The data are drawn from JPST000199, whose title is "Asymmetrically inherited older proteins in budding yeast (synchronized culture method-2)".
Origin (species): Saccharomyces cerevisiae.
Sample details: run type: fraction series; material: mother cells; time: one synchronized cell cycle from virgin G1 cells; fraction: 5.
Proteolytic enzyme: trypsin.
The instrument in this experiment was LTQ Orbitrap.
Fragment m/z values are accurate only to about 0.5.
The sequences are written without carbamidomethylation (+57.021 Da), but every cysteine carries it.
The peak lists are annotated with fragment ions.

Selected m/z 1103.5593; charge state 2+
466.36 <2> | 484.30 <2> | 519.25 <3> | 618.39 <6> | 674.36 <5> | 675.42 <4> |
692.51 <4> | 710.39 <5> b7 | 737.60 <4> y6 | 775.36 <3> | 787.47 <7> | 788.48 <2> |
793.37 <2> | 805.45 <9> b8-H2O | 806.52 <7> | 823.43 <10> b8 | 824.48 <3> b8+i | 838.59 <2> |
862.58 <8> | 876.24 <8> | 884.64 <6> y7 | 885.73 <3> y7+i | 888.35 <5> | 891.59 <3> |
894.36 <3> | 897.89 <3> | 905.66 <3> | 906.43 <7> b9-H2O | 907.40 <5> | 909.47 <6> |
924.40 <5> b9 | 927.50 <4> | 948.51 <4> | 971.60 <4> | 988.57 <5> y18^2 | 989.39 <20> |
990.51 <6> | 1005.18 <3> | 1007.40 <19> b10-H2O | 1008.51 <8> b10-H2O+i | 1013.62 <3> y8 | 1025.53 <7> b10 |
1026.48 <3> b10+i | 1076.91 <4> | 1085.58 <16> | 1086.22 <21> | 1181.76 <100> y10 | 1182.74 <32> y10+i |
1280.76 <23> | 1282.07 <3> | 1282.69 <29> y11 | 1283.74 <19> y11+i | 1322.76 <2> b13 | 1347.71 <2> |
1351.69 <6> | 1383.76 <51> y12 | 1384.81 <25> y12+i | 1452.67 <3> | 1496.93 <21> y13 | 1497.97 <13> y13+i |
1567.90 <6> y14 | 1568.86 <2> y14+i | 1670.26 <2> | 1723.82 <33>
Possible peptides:
1. VMYGSTAITTPAEFLNEISR[+6.0201]: confident
Modifications: a heavy SILAC label on R20
Precursor mass error: -1.9 ppm
Explained intensity: 62%
Backbone bonds with an ion: 9 of 19
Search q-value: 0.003
Protein's organism: Saccharomyces cerevisiae
Observed mass: 2205.104 Da
Order taken from the database: V1-M2, Y3-T6, P11-A12, L15-R20